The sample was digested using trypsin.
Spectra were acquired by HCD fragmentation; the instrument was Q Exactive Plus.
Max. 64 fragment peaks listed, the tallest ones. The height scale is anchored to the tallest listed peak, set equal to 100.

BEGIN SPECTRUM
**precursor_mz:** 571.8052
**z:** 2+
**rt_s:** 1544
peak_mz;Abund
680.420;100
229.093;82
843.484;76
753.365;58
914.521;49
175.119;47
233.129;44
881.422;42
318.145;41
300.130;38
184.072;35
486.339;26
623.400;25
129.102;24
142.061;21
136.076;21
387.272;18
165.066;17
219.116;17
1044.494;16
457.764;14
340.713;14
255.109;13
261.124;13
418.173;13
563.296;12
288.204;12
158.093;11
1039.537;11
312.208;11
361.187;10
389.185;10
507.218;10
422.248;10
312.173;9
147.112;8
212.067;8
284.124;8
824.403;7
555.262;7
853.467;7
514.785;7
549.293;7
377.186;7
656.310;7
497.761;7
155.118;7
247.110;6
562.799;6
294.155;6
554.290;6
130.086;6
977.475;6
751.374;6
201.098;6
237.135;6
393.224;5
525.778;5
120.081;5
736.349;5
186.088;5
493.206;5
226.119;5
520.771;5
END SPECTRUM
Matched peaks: y1 +R 175.119, y2 +L 288.204, y3 +V 387.272, y4 +V 486.339, y5 +H 623.400, y6 +G 680.420, y6++ 340.713, y7 +Y 843.484, y7++ 422.248, y8 +A 914.521, y8++ 457.764, y9++ +N 514.785, b2 +[Carbamidomethyl]-GN 229.093, b3 +A 300.130, y1-NH3 158.093, b2-NH3 212.067, a2 201.098, p-H2O++ 562.799, p-NH3++ 563.296, NA internal 186.088, HV internal 237.135, GHV internal 294.155, GHVV internal 393.224, immonium Y 136.076
Assignment: [Carbamidomethyl]-GNAYGHVVLR
Match probability: 0.85
Runners-up: none
PTMs: carbamidomethylation on the N-terminus
Theoretical neutral mass: 1141.5992 Da
Bonds covered: 9 of 9
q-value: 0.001